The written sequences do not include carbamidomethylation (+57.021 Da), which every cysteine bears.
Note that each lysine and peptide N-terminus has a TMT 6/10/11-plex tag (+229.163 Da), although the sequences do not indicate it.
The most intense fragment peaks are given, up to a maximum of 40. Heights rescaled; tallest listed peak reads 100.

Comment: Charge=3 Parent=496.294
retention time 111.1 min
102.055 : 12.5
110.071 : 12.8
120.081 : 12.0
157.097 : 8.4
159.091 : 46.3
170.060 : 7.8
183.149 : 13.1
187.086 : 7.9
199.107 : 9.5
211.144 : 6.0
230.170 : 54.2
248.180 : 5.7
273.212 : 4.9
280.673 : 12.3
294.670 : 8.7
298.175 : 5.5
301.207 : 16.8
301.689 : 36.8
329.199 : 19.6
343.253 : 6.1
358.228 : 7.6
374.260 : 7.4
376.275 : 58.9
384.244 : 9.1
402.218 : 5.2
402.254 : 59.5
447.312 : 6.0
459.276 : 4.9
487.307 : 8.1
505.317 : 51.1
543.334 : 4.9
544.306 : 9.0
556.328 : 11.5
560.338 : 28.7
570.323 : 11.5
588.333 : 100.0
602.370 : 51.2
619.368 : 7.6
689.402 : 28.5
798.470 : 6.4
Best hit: ATWPLSPEK
Posterior probability: 99%
Other candidates: none
Modified residues: only the fixed ones | Monoisotopic mass: 1485.8597 Da | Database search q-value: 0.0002 | Order not shown by the fragments: P4-L5
Ion assignments:
- Imm-E, 102.055
- Imm-W, 159.091
- internal PL-CO, 183.149
- internal PL, 211.144
- whole tag, 230.170
- a1, 273.212
- internal PLS, 298.175
- b1, 301.207
- y3(2+), 301.689
- a2, 374.260
- y1, 376.275
- b2-H2O, 384.244
- b2, 402.254
- y2-H2O, 487.307
- y2, 505.317
- a3, 560.338
- b3-H2O, 570.323
- b3, 588.333
- y3, 602.370
- y4, 689.402
- b5, 798.470

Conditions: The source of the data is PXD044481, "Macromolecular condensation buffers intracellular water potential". Taxon: Mus musculus. Sample conditions: material: primary lung fibroblasts; tmt channels: control, hypoosmotic, hyperosmotic, low temperature, high temperature (duplicates) mixed in one run. Digestion: trypsin. Fragment spectra were generated by HCD and measured on Q Exactive.